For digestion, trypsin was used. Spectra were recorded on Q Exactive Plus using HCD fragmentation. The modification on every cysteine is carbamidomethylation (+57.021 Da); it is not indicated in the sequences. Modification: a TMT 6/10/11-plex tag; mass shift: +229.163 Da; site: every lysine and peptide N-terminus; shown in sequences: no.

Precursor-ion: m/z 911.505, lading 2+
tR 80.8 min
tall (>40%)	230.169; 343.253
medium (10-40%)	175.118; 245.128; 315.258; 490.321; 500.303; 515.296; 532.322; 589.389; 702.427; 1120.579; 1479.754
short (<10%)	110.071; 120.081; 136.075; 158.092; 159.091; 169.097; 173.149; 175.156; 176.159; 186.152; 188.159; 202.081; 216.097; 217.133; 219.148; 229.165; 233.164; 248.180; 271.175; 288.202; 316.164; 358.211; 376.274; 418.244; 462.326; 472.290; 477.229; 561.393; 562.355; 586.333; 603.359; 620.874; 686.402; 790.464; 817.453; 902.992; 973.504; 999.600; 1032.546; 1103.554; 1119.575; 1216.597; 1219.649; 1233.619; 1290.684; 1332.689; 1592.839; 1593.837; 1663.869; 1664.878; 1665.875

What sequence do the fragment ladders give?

The precursor ion (m/z 911.505, charge 2+) has a neutral mass of 1820.995 Da.

Beginning at water plus a proton (19.018), read the y ions from the C-terminus:
y1 175.118: +156.100 = R
y2 288.202: +113.084 = L/I
y4 532.322: +244.120 = perhaps F + P, or L/I + M (order unknown)
y5 603.359: +71.037 = A
y6 702.427: +99.068 = V
y7 817.453: +115.026 = D
y9 1032.546: +215.093 = perhaps N + T, or Q + S (order unknown)
y10 1119.575: +87.029 = S
y11 1233.619: +114.044 = N
y12 1332.689: +99.070 = V
y13 1479.754: +147.065 = F
MH+ - last y ion: 342.25 = L/I with the terminal +229.16

b-ion series, N-terminus onward, starting at 1.007 (a proton):
b1 343.253: +342.246 = L/I with the terminal +229.16
b2 490.321: +147.068 = F
b3 589.389: +99.068 = V
b5 790.464: +201.075 = perhaps N + S (order unknown)
b 1120.579: +330.115 = an open gap
b 1219.649: +99.070 = V
b 1290.684: +71.035 = A

Reading, N- to C-terminus: LFVNS(215.093 Da)DVA(244.120 Da)LR (unresolved stretches are given as masses). L = Leu or Ile.

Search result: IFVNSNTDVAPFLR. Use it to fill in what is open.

215.093 = NT (calculated 215.091)
244.120 = PF (calculated 244.121)
Total: 1820.999 Da calculated, 1820.995 Da from the precursor.

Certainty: very strong
Peak identities: [(120.081, "immonium F"), (158.092, "y_1-NH3+"), (169.097, "int AP"), (175.118, "y_1+"), (202.081, "int NS"), (216.097, "int NT"), (217.133, "int PF-CO"), (230.169, "intact tag"), (245.128, "int PF"), (271.175, "y_2-NH3+"), (288.202, "y_2+"), (315.258, "a_1+"), (316.164, "int APF"), (343.253, "b_1+"), (358.211, "int PFL"), (418.244, "y_3-NH3+"), (462.326, "a_2+"), (490.321, "b_2+"), (515.296, "y_4-NH3+"), (532.322, "y_4+"), (561.393, "a_3+"), (586.333, "y_5-NH3+"), (589.389, "b_3+"), (603.359, "y_5+"), (686.402, "b_4-NH3+"), (702.427, "y_6+"), (790.464, "b_5+"), (817.453, "y_7+"), (902.992, "parent-NH3++"), (1032.546, "y_9+"), (1103.554, "b_8-NH3+"), (1119.575, "y_10+"), (1120.579, "b_8+"), (1216.597, "y_11-NH3+"), (1219.649, "b_9+"), (1233.619, "y_11+"), (1290.684, "b_10+"), (1332.689, "y_12+"), (1479.754, "y_13+")]